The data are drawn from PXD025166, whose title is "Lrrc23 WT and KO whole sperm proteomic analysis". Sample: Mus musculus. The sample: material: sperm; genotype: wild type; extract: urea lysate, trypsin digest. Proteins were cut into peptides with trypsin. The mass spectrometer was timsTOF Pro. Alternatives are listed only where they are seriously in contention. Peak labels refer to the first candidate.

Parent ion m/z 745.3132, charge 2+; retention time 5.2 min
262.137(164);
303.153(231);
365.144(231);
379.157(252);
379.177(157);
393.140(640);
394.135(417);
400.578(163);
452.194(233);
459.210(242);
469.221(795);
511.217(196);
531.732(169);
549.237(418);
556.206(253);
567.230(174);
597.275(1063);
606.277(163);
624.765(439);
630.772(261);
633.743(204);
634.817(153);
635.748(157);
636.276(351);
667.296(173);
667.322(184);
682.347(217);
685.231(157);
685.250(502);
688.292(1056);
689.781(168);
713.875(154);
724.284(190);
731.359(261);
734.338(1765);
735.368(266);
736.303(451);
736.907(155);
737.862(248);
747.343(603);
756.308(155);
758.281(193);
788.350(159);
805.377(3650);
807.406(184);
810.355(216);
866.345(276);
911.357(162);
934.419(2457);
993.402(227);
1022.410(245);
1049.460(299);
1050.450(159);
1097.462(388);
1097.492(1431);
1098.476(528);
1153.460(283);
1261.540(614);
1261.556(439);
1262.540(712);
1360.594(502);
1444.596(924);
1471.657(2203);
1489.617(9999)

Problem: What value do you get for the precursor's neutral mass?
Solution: The neutral mass is 1488.612 Da, from (m/z − 1.00728) × 2.

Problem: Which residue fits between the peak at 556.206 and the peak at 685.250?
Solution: The two peaks differ by 129.044; this matches glutamate (E), residue mass 129.043.

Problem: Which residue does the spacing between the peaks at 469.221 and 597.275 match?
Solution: For a gap of 128.054, the match is glutamine (Q), with residue mass 128.059.

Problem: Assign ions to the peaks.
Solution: 469.221 = y3, 597.275 = y4, 734.338 = y5, 805.377 = y6, 934.419 = y7, 1097.492 = y8, 549.237 = y8^2, 630.772 = y9^2, 688.292 = y10^2, 393.140 = b3, 556.206 = b4, 685.250 = b5, 452.194 = y3-NH3, 788.350 = y6-NH3, 365.144 = a3, 736.303 = precursor-H2O^2, 1489.617 = precursor

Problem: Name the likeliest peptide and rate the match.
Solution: (cam)-GDYYEAHQMYR
Conf.: 85%
Alternative assignments: none of these (15%)

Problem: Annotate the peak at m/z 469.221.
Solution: m/z 469.221 is labelled y3, which refers to the last 3 residues (MYR), charge 1+.